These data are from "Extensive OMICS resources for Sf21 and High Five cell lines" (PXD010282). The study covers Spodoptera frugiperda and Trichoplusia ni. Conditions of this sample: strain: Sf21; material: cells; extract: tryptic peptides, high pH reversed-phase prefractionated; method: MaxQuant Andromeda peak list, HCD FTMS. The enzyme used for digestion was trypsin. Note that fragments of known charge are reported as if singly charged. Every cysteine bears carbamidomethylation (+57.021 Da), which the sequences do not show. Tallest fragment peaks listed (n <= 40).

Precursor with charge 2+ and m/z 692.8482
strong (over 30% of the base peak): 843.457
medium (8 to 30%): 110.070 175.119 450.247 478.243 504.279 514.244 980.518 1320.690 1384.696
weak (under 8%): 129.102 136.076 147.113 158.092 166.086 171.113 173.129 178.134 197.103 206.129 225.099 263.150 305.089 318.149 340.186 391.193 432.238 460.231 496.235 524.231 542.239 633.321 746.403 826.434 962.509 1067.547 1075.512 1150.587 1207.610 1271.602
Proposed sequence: LGM[Oxidation]SHPIEISER, 99%
Mods: oxidation on M3 | Elemental formula: C58H97N17O20S | Calculated mass: 1383.6816 Da | Mass error: +0.1 ppm | Organism: Spodoptera frugiperda | Neutral mass: 1383.682 Da | Residues the ladder does not order: S10-E11
Interpreted peaks: y(1) 175.119, y(3) 391.193, y(4) 504.279, y(5) 633.321, y(6) 746.403, y(7) 843.457, y(8) 980.518, y(9) 1067.547, y(11) 1271.602, b(2) 171.113, b(3) 318.149, b(5) 542.239, y(1)-NH3 158.092, y(7)-NH3 826.434, y(8)-H2O 962.509, y(10)-CH4SO 1150.587, y(11)-CH4SO 1207.610, b(5)-CH4SO 478.243, b(5)-H2O 524.231, a(5) 514.244, parent 1384.696, int SH-CO 197.103, int SH 225.099, int PIE 340.186, imm H 110.070